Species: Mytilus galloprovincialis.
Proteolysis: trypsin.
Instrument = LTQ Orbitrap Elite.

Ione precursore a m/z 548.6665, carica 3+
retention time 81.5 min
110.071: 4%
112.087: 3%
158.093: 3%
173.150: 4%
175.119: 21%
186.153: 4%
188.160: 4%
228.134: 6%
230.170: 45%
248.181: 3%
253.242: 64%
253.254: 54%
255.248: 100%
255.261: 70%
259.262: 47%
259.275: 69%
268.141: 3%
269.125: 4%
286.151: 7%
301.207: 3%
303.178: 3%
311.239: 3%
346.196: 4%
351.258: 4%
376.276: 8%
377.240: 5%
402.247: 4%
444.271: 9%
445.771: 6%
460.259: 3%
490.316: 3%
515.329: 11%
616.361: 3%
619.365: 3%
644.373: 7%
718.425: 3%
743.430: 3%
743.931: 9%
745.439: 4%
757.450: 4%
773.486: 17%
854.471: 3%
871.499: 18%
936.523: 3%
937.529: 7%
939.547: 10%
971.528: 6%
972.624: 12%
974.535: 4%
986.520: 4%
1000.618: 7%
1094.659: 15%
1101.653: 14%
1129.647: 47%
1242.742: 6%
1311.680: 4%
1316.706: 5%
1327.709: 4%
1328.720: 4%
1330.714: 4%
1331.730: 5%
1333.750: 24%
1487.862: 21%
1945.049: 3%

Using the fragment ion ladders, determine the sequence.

The precursor sits at m/z 548.6665 with charge 3+, so the neutral mass is 1642.978 Da.

y series, read from the C-terminus, starting from water plus a proton (19.018):
y1 175.119: +156.101 = R
y2 303.178: +128.059 = Q
y3 402.247: +99.069 = V
y4 515.329: +113.082 = L/I
y5 644.373: +129.044 = E
y6 757.450: +113.077 = L/I
y7 871.499: +114.049 = N
y8 986.520: +115.021 = D
From: last y ion; to: whole peptide (MH+); difference: 657.46 = a gap that fits A + K(+229.16), after taking off the terminal +229.16 (order open)

b series | from N-terminus | start H+ (1.007):
b1 301.207: +300.200 = A with the terminal +229.16
b3 773.486: +472.279 = a gap that fits D + K(+229.16) (order open)
b5 1000.618: +227.132 = a gap that fits A + R, or L/I + N, or Q + V (order open)
b6 1129.647: +129.029 = E
b7 1242.742: +113.095 = L/I
From: last b ion; to: whole peptide (MH+ - H2O); difference: 383.23 = a gap, left open

Between the cleavages of b 301.207 and y 986.520, by the precursor mass: 357.27 = K(+229.16)

The match is the peptide [TMT6plex]-AK[TMT6plex]DNLEIVQR. Its calculated mass is 1642.977 Da. The steps do not tell L from I, so the letters chosen there are not shown by the ladders.

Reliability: 99%
Marked peaks: 112.087 -> imm R-NH3; 158.093 -> y1-NH3; 175.119 -> y1; 230.170 -> intact tag; 286.151 -> y2-NH3; 301.207 -> b1; 303.178 -> y2; 402.247 -> y3; 444.271 -> b4++; 515.329 -> y4; 644.373 -> y5; 757.450 -> y6; 773.486 -> b3; 854.471 -> y7-NH3; 871.499 -> y7; 972.624 -> a5; 986.520 -> y8; 1000.618 -> b5; 1129.647 -> b6; 1242.742 -> b7